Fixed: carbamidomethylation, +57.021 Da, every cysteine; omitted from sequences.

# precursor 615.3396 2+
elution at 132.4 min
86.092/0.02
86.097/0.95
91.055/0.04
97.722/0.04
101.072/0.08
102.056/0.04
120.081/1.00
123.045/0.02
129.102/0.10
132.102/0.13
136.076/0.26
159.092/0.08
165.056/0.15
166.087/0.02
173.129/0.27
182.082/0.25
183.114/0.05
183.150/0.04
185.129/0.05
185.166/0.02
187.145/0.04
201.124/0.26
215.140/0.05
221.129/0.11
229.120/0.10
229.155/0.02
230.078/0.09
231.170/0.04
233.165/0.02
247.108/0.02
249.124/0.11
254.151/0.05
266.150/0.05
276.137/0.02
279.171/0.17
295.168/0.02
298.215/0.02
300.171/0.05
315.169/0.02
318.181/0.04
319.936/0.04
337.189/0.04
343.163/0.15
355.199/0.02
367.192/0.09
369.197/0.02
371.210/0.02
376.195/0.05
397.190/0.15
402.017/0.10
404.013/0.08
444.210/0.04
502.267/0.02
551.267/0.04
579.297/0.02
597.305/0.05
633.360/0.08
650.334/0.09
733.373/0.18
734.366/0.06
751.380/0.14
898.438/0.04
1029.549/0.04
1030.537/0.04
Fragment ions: y(1) 132.10, y(2) 279.17, y(6) 633.36, y(10) 1029.55, b(2) 201.12, b(6) 597.31, b(8) 751.38, b(2)-H2O 183.11, b(6)-H2O 579.30, b(8)-H2O 733.37, a(2) 173.13, internal TF-CO 221.13, internal TF 249.12, internal PGV 254.15, internal PPA 266.15, internal PGVT 355.20, internal PPAM 397.19, internal PGVTF 502.27, internal PPAMPG 551.27, imm. L/I 86.10, imm. F 120.08
Sequence: TVPPAMPGVTFL
Match confidence: leaning, 70%
Not ruled out: other (doubtful, 30%)
Observed mass: 1228.665 Da

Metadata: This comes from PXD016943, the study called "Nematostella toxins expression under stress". Organism: Nematostella vectensis. Sample details: material: whole polyps (3 females pooled); strain: North Carolina population; treatment: control (20 °C, normal conditions). The protein sample was treated with trypsin for digestion. Fragmentation was carried out by HCD, with Q Exactive as the instrument.